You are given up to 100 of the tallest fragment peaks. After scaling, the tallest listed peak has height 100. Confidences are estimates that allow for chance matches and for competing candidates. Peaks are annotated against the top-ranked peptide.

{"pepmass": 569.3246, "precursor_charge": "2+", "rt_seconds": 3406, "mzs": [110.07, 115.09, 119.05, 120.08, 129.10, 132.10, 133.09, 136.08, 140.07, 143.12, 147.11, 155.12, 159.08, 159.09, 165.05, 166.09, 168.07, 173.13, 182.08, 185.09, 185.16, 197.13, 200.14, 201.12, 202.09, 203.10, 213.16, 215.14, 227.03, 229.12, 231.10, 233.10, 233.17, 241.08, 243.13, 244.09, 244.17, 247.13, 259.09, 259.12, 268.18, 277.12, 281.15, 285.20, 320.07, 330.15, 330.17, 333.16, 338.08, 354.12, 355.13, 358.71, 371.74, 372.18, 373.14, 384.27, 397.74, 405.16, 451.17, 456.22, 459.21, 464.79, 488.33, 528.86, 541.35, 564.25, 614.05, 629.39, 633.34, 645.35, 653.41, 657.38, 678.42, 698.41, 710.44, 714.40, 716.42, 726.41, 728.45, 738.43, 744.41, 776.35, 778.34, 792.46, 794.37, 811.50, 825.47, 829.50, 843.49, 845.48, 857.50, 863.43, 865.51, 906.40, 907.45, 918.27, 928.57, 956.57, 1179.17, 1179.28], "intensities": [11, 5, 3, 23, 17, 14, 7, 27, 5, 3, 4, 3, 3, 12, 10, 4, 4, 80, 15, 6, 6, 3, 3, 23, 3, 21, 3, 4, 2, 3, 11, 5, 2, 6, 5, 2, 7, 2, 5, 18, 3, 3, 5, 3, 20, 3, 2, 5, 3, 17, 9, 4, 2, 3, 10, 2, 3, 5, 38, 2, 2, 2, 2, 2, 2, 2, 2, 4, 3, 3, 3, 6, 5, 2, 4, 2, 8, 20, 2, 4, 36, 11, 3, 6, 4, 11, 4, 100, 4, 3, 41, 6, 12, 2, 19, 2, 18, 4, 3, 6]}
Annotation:
ion	m/z
a7	829.50
b7	857.50
b6	744.41
imm Y	136.08
b6-H2O	726.41
a8	928.57
y1	182.08
imm W	159.09
a6	716.42
b5	657.38
y2	281.15
b8	956.57
a5	629.39
b2	285.20
b2-NH3	268.18
b3	384.27
Proposed peptide: KRVSWSLVY
Est. probability: 0.99
Next best: -
PTMs: none | Elemental formula: C54H84N14O13 | Precursor mass error: +0.4 ppm | Share of listed intensity explained: 33% | Bond coverage: 6 of 8 | Protein match: Galectin-3-binding protein (LGALS3BP, Q08380) | Protein positions: 474-482 | Protein's organism: Homo sapiens | Precursor neutral mass: 1136.635 Da | Order taken from the database: K1-R2, S4-W5

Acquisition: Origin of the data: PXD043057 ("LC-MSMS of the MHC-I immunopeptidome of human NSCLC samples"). Sampled organism(s): Homo sapiens. Conditions of this sample: material: lung tumor tissue; clinical group: non-small cell lung carcinoma; extract: MHC class I immunoprecipitation (W6/32), eluted peptides. The workflow contained no protease digestion step. Mass spectrometer used: orbitrap.